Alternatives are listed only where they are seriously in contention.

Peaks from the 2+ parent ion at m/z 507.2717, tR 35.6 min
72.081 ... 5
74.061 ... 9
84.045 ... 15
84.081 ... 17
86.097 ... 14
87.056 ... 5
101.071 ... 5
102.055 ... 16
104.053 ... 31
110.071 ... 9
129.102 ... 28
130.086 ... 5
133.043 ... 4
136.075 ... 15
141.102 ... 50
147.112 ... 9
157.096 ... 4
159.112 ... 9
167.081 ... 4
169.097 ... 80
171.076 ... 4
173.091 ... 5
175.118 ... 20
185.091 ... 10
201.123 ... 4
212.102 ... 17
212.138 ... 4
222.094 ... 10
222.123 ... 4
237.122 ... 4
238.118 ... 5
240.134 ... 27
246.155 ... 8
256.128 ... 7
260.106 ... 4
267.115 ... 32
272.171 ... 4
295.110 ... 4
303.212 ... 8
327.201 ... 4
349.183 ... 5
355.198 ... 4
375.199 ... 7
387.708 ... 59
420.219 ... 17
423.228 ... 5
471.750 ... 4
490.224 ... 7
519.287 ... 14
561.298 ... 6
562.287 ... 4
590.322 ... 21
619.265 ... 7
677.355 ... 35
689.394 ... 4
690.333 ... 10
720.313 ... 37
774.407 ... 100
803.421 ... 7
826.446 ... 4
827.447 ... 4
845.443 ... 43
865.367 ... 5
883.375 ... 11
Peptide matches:
1) APAPSAVASSR [99%]
Modified residues: none
Molecular formula: C42H72N14O15
Calculated mass: 1012.5302 Da
Explained intensity: 56%
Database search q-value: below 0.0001
Neutral mass: 1012.529 Da
Stretches of unproven order: none
Fragment matches: y1 175.118; y3 349.183; y4 420.219; y5 519.287; y6 590.322; y7 677.355; y8 774.407; y8++ 387.708; y9 845.443; y9++ 423.228; y10++ 471.750; b2 169.097; b3 240.134; b3-H2O 222.123; a2 141.102; a3 212.138; internal PS-CO 157.096; internal PS-H2O 167.081; internal PS 185.091; internal APS-H2O 238.118; internal APS 256.128; internal PSAV 355.198; immonium V 72.081
Another precursor seems to contribute: MYTEDEAR (2+, m/z 507.71): y2 246.155; b2 295.110; y3 375.199; y4 490.224; y5 619.265; y6 720.313; y7 883.375

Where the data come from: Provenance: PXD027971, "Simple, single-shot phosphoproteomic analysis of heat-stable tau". Species in the dataset: Macaca mulatta and Rattus norvegicus. Sample conditions: material: dorsolateral prefrontal cortex; time: 25.3 years of age; age group: aged; extract: heat-stable fraction, total lysate (unenriched). Protein cleavage by trypsin. Note that the instrument was Q Exactive.